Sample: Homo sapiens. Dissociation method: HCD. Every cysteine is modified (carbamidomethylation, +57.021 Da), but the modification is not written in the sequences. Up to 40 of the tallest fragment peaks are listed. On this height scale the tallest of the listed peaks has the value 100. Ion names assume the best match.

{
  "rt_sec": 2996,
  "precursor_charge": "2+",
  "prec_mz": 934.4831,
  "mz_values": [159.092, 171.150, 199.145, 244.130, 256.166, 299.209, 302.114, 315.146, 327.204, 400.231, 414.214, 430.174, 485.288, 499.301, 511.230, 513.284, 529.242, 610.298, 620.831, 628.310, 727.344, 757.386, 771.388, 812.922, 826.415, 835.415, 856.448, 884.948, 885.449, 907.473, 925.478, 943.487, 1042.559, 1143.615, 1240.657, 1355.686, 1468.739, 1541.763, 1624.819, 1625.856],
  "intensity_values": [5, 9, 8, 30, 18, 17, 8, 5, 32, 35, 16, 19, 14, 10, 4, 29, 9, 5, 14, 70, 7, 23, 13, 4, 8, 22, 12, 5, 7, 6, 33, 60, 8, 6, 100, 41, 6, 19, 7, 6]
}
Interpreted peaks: 159.092: Imm-W, 171.150: a2, 199.145: b2, 244.130: y2, 256.166: b3, 299.209: a4, 302.114: int WD, 315.146: int GAW, 327.204: b4, 400.231: y3, 414.214: int VGAW, 430.174: int GAWD, 485.288: a5, 499.301: y4, 513.284: b5, 610.298: b6-H2O, 620.831: y11^2, 628.310: b6, 757.386: y6, 771.388: y13^2, 812.922: b15^2, 826.415: b8, 835.415: y15^2, 856.448: y7, 884.948: y16^2, 885.449: y16^2 iso1, 907.473: b9-H2O, 925.478: b9, 943.487: y8, 1042.559: y9, 1240.657: y11, 1355.686: y12, 1468.739: b14, 1541.763: y13
Proposed sequence: VVGAWDPTVSVEEVRPQ [99%]
Calculated mass: 1866.9476 Da
Precursor mass error: +2.2 ppm
Protein: Glutathione peroxidase 7 (GPX7, Q96SL4)
Residues: 155-171
Neutral mass: 1866.952 Da
Order not fixed by the main ion series: P7-T8, P16-Q17